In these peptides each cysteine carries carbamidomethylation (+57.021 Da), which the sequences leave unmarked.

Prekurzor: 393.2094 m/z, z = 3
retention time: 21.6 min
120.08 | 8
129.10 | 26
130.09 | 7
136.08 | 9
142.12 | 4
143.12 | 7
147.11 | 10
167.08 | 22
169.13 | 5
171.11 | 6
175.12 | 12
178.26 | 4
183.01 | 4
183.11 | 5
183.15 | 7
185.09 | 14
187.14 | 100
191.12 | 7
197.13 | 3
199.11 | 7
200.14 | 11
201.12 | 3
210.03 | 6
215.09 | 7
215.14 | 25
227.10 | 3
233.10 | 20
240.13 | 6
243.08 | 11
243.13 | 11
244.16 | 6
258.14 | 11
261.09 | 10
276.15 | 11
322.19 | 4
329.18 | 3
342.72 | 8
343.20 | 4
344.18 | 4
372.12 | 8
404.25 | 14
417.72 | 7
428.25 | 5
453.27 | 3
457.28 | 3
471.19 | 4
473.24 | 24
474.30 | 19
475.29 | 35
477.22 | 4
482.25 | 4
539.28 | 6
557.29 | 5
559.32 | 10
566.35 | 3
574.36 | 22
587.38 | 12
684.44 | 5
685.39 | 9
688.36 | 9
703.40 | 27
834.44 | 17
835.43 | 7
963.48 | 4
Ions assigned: 147.11 y_1+ +K, 276.15 y_2+ +E, 404.25 y_3+ +K, 475.29 y_4+ +A, 574.36 y_5+ +V, 703.40 y_6+ +E, 834.44 y_7+ +M, 417.72 y_7++, 963.48 y_8+ +E, 482.25 y_8++, 215.14 b_2+ +TL, 344.18 b_3+ +E, 129.10 y_1-H2O+, 130.09 y_1-NH3+, 258.14 y_2-H2O+, 457.28 y_4-H2O+, 685.39 y_6-H2O+, 343.20 y_6-H2O++, 473.24 y_8-H2O++, 197.13 b_2-H2O+, 187.14 a_2+, 143.12 internal-VA-CO, 171.11 internal-VA, 200.14 internal-AK, 233.10 internal-EM-CO, 243.08 internal-EM-H2O, 243.13 internal-LE, 261.09 internal-EM, 329.18 internal-AKE, 428.25 internal-EVAK
ID: TLEMEVAKEK (99%)
Elemental formula: C50H88N12O18S | Calculated monoisotopic mass: 1176.6060 Da | Precursor mass error: +0.3 ppm | Cleavages seen: 8 of 9 | Protein match: Plasmalemma vesicle-associated protein (Plvap, Q91VC4) | Protein positions: 166-175 | Species: Mus musculus

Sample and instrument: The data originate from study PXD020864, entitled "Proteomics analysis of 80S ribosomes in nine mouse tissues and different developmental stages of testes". The sample was prepared from Mus musculus. The study profiles the protein composition of 80S monosomes purified from nine adult mouse tissues to look for tissue-specific ribosome heterogeneity. It also profiles testes at 1, 2, 3 and 4 weeks after birth to follow ribosome composition during testis development. 80S monosomes isolated; proteins extracted in urea buffer, trypsin digested, desalted on tC18 Sep-Pak; nanoLC (Easy-nLC 1200, PepMap C18 trap and 25 cm analytical column) coupled to Orbitrap Fusion Lumos. Digestion of the proteins employed trypsin. Instrument: Orbitrap Fusion Lumos, HCD.